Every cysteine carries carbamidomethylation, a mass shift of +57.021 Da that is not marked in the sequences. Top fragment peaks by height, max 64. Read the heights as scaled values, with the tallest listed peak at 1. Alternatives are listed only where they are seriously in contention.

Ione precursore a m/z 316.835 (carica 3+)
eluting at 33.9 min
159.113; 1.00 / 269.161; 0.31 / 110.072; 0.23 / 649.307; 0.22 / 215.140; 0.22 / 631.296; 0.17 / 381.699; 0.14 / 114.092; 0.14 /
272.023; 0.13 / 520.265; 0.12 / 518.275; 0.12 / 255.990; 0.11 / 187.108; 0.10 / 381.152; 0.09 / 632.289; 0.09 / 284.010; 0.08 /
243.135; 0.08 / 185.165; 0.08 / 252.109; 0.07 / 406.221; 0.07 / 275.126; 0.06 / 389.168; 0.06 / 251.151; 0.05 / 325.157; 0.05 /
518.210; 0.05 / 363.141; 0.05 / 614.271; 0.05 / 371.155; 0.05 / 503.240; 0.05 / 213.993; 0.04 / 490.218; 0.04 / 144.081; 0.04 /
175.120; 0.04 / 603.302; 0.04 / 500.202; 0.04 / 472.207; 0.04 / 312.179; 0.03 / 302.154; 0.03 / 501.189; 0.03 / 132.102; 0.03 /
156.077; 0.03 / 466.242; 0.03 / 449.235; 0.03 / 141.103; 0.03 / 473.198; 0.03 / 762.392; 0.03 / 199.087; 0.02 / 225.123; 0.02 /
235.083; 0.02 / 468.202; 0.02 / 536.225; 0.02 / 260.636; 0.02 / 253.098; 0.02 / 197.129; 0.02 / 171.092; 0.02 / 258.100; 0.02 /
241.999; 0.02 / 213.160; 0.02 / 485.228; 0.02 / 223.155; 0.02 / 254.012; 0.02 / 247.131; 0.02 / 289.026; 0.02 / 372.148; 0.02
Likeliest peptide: SVLENHHL [50%]; SVLENHHI [50%]
Assigned peaks, assuming the first:
132.102,y1 +L
269.161,y2 +H
406.221,y3 +H
520.265,y4 +N
260.636,y4 2+
649.307,y5 +E
325.157,y5 2+
762.392,y6 +L
381.699,y6 2+
187.108,b2 +SV
114.092,y1-H2O
251.151,y2-H2O
503.240,y4-NH3
631.296,y5-H2O
159.113,a2
185.165,int(VL-CO)
213.160,int(VL)
215.140,int(LE-CO)
225.123,int(LE-H2O)
243.135,int(LE)
247.131,int(HH-CO)
252.109,int(NH)
275.126,int(HH)
363.141,int(ENH-H2O)
381.152,int(ENH)
389.168,int(NHH)
518.210,int(ENHH)
110.072,immonium H

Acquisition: The sample under study is from Homo sapiens. MS/MS fragmentation: HCD.